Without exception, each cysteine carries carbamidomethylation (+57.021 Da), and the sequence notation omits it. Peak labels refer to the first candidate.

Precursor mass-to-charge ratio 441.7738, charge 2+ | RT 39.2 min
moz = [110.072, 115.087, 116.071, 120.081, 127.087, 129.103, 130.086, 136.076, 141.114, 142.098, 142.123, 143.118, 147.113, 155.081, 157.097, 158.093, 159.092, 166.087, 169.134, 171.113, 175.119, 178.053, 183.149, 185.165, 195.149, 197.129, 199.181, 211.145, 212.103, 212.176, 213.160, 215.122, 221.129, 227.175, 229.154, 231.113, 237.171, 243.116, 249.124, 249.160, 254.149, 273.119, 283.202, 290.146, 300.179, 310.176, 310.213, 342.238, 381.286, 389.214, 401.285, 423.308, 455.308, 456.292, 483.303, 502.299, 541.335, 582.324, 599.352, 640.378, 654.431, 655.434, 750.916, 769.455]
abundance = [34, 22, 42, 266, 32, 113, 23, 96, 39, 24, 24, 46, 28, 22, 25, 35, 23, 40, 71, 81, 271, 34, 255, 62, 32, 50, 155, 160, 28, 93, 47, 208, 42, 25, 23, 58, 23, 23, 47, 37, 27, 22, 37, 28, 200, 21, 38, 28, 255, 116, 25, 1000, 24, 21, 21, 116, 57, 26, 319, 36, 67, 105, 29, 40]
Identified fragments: 143.118 -> a2+, 158.093 -> y1-NH3+, 171.113 -> b2+, 175.119 -> y1+, 273.119 -> y2-NH3+, 290.146 -> y2+, 300.179 -> y5++, 310.213 -> PLV internal, 389.214 -> y3+, 502.299 -> y4+, 582.324 -> y5-NH3+, 599.352 -> y5+, 769.455 -> y7+
Sequences that fit: {"LGLPLVDR": 0.99}
Formula: C40H71N11O11 | Precursor mass error: -0.5 ppm | Observed mass: 881.533 Da

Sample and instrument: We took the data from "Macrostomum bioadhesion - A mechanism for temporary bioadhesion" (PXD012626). Sample source (organism): Macrostomum lignano. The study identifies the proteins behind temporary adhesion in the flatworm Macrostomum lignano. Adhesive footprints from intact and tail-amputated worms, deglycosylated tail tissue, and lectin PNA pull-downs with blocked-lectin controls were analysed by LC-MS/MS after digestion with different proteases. The peptides come from proteins digested with trypsin. Data were collected with HCD fragmentation on Q Exactive.